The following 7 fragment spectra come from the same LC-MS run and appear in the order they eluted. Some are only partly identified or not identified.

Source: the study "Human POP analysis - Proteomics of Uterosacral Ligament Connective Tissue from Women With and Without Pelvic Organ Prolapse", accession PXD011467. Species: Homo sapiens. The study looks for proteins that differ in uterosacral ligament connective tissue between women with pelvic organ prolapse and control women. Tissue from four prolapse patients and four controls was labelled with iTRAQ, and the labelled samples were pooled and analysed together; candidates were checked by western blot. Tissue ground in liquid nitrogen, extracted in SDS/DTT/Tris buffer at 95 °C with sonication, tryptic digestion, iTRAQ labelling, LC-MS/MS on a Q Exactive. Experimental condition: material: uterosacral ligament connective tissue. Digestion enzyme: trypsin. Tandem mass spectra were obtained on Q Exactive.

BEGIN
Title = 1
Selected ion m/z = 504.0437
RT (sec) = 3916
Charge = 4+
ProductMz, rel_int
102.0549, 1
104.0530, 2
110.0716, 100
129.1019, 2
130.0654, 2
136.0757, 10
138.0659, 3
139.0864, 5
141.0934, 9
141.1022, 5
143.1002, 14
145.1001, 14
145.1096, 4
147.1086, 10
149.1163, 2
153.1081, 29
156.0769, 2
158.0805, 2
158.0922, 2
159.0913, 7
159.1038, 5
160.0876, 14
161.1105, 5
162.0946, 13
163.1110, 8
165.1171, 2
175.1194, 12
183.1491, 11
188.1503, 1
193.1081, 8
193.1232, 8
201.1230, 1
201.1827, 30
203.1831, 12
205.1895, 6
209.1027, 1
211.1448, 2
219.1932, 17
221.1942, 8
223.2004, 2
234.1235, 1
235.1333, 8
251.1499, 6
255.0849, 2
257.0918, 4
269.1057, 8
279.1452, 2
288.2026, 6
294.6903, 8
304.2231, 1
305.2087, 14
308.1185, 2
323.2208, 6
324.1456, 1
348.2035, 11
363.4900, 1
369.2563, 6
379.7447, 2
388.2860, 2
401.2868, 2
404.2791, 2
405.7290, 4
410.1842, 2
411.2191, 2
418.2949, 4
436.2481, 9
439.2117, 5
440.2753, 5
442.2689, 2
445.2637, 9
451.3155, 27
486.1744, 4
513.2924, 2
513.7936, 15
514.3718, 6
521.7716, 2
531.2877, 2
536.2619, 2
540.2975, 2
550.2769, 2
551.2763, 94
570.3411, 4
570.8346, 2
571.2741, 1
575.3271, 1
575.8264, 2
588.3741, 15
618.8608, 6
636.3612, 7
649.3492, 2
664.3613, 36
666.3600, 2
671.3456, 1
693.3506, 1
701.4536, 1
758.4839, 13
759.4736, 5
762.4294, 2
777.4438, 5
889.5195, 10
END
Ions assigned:
y1	451.3155
y2	588.3741
y2^2+	294.6903
y3	701.4536
y4	758.4839
y4^2+	379.7447
y5	889.5195
y5^2+	445.2637
y6^2+	513.7936
y7^2+	570.3411
y8^2+	618.8608
b1	436.2481
b2	551.2763
b3	664.3613
b4	777.4438
a3	636.3612
internal LP-CO	183.1491
internal LP	211.1448
internal LH	251.1499
internal HM	269.1057
internal PLH	348.2035
internal LHMG	439.2117
internal PLHMG	536.2619
internal PLHMGL	649.3492
immonium M	104.0530
immonium H	110.0716
intact tag	305.2087
Match: (itraq8)-MDLLPLHMGLHK(itraq8) [0.99]
Mods: an iTRAQ 8-plex tag on the N-terminus and an iTRAQ 8-plex tag on K12
Mass error: -3.4 ppm
Share of listed intensity explained: 53%
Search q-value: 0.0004
Protein's organism: Homo sapiens
Precursor neutral mass: 2012.146 Da
Order not shown by the fragments: none

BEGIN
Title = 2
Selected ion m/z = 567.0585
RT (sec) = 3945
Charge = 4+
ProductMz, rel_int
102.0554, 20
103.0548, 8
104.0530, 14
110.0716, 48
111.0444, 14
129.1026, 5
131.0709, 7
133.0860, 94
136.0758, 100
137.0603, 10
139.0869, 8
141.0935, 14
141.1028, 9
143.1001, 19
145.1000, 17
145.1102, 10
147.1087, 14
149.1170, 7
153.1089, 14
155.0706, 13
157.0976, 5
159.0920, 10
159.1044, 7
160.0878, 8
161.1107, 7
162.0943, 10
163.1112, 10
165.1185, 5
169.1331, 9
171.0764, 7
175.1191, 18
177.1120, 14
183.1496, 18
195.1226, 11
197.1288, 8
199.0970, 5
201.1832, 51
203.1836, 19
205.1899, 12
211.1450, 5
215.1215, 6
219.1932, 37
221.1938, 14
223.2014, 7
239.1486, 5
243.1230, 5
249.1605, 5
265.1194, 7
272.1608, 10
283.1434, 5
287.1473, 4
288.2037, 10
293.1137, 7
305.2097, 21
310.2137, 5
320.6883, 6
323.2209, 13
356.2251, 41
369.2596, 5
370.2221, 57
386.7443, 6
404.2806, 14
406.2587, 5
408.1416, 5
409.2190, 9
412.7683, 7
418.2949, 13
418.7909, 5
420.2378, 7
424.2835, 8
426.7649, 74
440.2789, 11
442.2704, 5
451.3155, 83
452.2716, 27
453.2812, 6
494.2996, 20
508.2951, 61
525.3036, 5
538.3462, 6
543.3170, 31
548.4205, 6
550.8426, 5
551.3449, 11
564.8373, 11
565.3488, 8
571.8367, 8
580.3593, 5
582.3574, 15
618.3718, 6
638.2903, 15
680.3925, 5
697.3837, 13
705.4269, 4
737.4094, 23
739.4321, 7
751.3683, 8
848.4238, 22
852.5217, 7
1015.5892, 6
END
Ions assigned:
y1	451.3155
y2	582.3574
y3	697.3837
b1	406.2587
b2	543.3170
b2^2+	272.1608
b3^2+	320.6883
b4	739.4321
b4^2+	370.2221
b5	852.5217
b5^2+	426.7649
b6	1015.5892
b6^2+	508.2951
b7^2+	564.8373
b2-H2O	525.3036
internal PVL	310.2137
internal YED	408.1416
immonium E	102.0554
immonium M	104.0530
immonium H	110.0716
immonium Y	136.0758
intact tag	305.2097
Match: (itraq8)-THPVLYLFYEDMK(itraq8) isolated at M+1 [0.99]
Mods: an iTRAQ 8-plex tag on the N-terminus and an iTRAQ 8-plex tag on K13
Share of listed intensity explained: 39%
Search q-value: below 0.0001
Precursor neutral mass: 2264.205 Da (M+1 peak)
Order not shown by the fragments: F8-E10

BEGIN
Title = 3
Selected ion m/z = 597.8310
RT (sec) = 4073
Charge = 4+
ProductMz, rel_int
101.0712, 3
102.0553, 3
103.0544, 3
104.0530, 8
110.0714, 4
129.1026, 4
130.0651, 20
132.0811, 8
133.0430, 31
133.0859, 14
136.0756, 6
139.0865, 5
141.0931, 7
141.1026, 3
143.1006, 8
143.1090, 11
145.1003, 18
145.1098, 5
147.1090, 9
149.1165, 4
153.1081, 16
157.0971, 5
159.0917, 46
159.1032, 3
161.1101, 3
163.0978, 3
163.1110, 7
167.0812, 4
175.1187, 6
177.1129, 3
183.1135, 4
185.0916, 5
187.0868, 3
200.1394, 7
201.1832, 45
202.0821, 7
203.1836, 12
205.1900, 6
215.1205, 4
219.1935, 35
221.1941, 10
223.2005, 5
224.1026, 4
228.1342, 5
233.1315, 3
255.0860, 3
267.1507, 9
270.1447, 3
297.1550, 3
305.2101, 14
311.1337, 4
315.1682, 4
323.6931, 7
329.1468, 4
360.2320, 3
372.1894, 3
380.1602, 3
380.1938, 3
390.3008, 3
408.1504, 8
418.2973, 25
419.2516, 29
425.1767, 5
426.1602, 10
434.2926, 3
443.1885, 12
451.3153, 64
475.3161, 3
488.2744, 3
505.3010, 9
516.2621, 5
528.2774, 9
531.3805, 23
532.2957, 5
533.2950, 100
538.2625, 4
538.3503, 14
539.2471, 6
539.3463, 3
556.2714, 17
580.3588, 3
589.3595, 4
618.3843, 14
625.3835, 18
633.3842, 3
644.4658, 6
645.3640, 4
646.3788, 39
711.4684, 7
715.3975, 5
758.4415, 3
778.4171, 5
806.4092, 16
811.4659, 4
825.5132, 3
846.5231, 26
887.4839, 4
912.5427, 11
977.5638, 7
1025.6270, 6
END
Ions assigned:
y1	451.3153
y3	711.4684
y4	825.5132
y5	912.5427
y6	1025.6270
b1	419.2516
b2	533.2950
b3	646.3788
b4	806.4092
y1-NH3	434.2926
a2	505.3010
a3	618.3843
a4	778.4171
internal PSGS	329.1468
internal PSGSN	443.1885
internal PSGSNI	556.2714
immonium C(cam)	133.0430
intact tag	305.2101
Match: (itraq8)-NNLC(cam)PSGSNIISNLFK(itraq8) isolated at M+2 [0.95]
Mods: an iTRAQ 8-plex tag on the N-terminus, carbamidomethylation on C4 and an iTRAQ 8-plex tag on K16
Share of listed intensity explained: 37%
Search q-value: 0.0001
Protein's organism: Homo sapiens
Precursor neutral mass: 2387.295 Da (M+2 peak)
Order not shown by the fragments: P5-I10, L14-F15

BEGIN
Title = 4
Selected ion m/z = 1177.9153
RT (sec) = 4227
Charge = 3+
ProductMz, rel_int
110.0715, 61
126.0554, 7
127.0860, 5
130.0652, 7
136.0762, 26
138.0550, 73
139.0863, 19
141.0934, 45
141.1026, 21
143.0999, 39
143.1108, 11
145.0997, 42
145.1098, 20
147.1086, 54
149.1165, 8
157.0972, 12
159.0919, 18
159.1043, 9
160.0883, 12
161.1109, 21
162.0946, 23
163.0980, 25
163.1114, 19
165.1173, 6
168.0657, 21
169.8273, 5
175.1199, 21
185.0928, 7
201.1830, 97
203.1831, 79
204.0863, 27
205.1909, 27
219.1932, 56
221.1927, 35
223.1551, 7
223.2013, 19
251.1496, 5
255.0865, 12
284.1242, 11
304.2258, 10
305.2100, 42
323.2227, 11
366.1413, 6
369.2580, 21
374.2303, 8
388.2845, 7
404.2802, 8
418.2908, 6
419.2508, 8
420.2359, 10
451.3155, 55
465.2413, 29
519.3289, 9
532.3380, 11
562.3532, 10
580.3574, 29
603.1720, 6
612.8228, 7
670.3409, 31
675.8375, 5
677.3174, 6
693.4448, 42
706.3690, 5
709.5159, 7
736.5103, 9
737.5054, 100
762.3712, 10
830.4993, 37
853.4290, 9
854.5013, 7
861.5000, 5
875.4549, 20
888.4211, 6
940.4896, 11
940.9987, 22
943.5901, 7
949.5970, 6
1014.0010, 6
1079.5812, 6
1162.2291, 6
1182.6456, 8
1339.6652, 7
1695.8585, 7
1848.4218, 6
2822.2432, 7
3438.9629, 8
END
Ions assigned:
y1	451.3155
y2	580.3574
y3	693.4448
y4	830.4993
y5	943.5901
b1	737.5054
b1^2+	369.2580
b3	949.5970
b5^2+	612.8228
b6	1339.6652
b6^2+	670.3409
y2-H2O	562.3532
a1	709.5159
internal PDC(cam)DD	603.1720
immonium H	110.0715
immonium W	159.0919
intact tag	305.2100
Match: (itraq8)-K(itraq8)PDC(cam)DDWESGLNAMEC(cam)ALHLEK(itraq8) isolated at M+1 [0.75]; else (itraq8)-K(itraq8)PDC(cam)DDWESGLN(deam)AMEC(cam)ALHLEK(itraq8) [0.15]
A deamidated peptide is hard to tell from a heavier isotope of the unmodified one.
Protein's organism: Homo sapiens
Precursor neutral mass: 3530.724 Da (M+1 peak)

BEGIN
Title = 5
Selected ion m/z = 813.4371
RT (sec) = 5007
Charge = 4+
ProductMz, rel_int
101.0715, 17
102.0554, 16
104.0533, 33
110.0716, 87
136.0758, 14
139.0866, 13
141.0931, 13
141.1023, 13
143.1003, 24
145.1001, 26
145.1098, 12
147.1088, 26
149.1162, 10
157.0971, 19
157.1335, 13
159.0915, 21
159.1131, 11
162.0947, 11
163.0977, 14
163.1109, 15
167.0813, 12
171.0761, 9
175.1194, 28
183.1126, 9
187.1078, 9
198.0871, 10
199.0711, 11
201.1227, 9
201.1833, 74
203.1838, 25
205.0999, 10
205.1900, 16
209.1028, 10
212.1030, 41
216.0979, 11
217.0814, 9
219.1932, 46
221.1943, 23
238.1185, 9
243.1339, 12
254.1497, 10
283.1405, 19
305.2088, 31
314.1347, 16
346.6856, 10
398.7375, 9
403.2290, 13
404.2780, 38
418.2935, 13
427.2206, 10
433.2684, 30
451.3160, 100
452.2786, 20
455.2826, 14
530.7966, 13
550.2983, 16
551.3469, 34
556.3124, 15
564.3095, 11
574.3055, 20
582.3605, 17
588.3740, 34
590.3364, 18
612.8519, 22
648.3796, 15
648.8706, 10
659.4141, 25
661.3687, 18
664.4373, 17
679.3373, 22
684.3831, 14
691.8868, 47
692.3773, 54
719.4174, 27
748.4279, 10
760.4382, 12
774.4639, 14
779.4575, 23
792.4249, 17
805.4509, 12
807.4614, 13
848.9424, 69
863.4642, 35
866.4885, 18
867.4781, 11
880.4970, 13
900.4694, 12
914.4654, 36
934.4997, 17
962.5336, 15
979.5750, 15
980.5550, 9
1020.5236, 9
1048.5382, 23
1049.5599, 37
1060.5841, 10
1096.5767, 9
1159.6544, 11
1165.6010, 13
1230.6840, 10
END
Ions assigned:
y1	175.1194
y3	403.2290
y4	550.2983
y5	679.3373
y6	792.4249
y7	863.4642
y8	962.5336
y9	1049.5599
b2	556.3124
b3	684.3831
b20^3+	900.4694
immonium Q	101.0715
immonium E	102.0554
immonium M	104.0533
immonium H	110.0716
Match: (itraq8)-HNQRPTFRQM(ox)QLENVSVALEFLDR isolated at M+2 [0.55]; else (itraq8)-HNQRP(ox)TFRQMQLENVSVALEFLDR isolated at M+2 [0.20]
The peaks do not settle the modification site.
Precursor neutral mass: 3249.719 Da (M+2 peak)

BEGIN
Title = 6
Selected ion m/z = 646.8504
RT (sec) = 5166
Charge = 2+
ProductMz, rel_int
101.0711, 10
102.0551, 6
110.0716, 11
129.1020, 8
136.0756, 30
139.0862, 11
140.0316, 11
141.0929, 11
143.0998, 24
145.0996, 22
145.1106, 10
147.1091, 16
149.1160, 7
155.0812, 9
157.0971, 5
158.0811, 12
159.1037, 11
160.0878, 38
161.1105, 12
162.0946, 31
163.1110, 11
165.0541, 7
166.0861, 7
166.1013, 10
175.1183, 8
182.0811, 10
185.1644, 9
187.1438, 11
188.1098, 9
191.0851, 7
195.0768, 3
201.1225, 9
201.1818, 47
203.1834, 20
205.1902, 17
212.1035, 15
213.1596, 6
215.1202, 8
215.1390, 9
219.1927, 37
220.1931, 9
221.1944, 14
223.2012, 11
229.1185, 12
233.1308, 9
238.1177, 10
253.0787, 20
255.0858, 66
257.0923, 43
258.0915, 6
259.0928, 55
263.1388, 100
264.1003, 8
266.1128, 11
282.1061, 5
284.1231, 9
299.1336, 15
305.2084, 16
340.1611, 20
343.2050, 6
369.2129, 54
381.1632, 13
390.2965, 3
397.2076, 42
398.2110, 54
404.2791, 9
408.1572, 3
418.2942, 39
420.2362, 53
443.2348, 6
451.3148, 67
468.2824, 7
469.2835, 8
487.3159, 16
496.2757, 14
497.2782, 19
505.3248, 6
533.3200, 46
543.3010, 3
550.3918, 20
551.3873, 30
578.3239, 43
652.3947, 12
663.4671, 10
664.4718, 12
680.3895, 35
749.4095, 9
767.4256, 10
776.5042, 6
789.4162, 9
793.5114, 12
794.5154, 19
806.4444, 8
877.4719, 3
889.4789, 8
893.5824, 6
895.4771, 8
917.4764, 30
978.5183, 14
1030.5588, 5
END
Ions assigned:
y1	166.0861
y2	263.1388
b1	418.2942
b2	578.3239
b5	789.4162
b6	917.4764
b7	1030.5588
a1	390.2965
a6	889.4789
immonium Q	101.0711
intact tag	305.2084
Match: (itraq8)-LC(cam)PGGQLPF [0.70]
Precursor neutral mass: 1291.686 Da

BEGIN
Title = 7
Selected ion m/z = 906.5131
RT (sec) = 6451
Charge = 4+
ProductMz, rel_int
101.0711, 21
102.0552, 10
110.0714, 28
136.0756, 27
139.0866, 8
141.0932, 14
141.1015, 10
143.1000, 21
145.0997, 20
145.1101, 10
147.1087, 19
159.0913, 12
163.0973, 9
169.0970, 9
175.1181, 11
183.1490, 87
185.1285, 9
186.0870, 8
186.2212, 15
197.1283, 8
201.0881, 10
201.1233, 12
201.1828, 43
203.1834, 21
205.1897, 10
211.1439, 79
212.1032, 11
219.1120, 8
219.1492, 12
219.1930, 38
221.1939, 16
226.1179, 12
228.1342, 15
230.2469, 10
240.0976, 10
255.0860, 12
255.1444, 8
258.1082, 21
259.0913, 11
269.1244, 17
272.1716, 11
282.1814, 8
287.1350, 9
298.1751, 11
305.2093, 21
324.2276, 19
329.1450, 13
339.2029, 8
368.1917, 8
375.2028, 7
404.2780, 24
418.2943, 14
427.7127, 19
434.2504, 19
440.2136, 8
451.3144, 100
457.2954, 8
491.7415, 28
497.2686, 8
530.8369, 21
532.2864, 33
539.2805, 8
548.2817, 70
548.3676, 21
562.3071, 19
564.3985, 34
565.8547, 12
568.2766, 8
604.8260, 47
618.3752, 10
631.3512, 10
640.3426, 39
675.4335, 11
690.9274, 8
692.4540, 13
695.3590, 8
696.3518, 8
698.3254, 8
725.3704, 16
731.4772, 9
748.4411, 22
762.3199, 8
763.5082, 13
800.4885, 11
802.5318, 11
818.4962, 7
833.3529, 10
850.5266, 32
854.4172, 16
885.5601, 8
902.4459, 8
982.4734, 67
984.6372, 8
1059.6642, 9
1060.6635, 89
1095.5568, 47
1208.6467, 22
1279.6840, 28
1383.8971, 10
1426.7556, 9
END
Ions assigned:
y1	451.3144
y2	564.3985
y3	692.4540
y4	763.5082
y5	850.5266
y7	1060.6635
y7^2+	530.8369
y10	1383.8971
b1	434.2504
b2	562.3071
b3	725.3704
b4	854.4172
b5	982.4734
b6	1095.5568
b7	1208.6467
b8	1279.6840
b9	1426.7556
y3-NH3	675.4335
internal GAP	226.1179
internal AEG-H2O	240.0976
internal AEG	258.1082
internal QGT-H2O	269.1244
internal API	282.1814
internal QGT	287.1350
internal PIS	298.1751
internal PII	324.2276
internal AEGA	329.1450
internal GAPI	339.2029
internal FVQ	375.2028
internal PISAQ	497.2686
immonium Q	101.0711
immonium E	102.0552
immonium Y	136.0756
intact tag	305.2093
Match: (itraq8)-EQYEQILAFVQGTVAEGAPIIPISAQLK(itraq8) isolated at M+1 [0.98]
Mods: an iTRAQ 8-plex tag on the N-terminus and an iTRAQ 8-plex tag on K28
Share of listed intensity explained: 41%
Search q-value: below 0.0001
Precursor neutral mass: 3622.023 Da (M+1 peak)
Order not shown by the fragments: V10-A18, P19-I21, P22-I23